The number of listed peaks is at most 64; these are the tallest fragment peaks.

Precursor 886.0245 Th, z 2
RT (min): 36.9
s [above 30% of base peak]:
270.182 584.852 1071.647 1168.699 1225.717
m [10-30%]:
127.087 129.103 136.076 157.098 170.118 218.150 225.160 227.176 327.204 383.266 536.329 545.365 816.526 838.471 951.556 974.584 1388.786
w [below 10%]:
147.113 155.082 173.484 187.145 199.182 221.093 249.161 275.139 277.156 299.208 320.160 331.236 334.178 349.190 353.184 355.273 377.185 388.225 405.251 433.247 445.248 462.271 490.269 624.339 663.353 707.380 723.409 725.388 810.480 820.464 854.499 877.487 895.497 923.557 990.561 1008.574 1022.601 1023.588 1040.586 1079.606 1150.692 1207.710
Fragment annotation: 270.182 [b3], 1168.699 [y11], 1225.717 [y12], 1071.647 [y10], 584.852 [y11 2+], 1388.786 [y13], 157.098 [b2], 129.103 [a2], 536.329 [y10 2+], 974.584 [y9], 383.266 [b4], 816.526 [y7], 218.150 [y2], 545.365 [y5], 136.076 [imm(Y)], 227.176 [int(IL)], 127.087 [int(GP-CO)], 147.113 [y1], 155.082 [int(GP)], 624.339 [int(PPGTGK[hydroxyisobutyryl])], 334.178 [int(LYG)], 1150.692 [y11-H2O], 249.161 [int(LY-CO)], 199.182 [int(IL-CO)], 277.156 [int(LY)], 1207.710 [y12-H2O], 221.093 [int(YG)], 355.273 [a4], 331.236 [y3], 353.184 [int(PPGT)]
Candidate peptides:
1. GVILYGPPGTGK[hydroxyisobutyryl]TLLAK: strong
PTMs: hydroxyisobutyrylation on K12; Calculated mass: 1770.0291 Da; Mass error: +3.0 ppm; Share of listed intensity explained: 69%; Backbone bonds with an ion: 12 of 16; Measured neutral mass: 1770.034 Da; Residues the ladder does not order: G1-V2, G9-T10, G11-K12, T13-L14

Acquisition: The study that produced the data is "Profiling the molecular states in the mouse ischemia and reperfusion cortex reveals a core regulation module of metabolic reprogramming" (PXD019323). The sample originates from Mus musculus. The digest was prepared with trypsin. Instrument: Q Exactive Plus (fragmentation by HCD).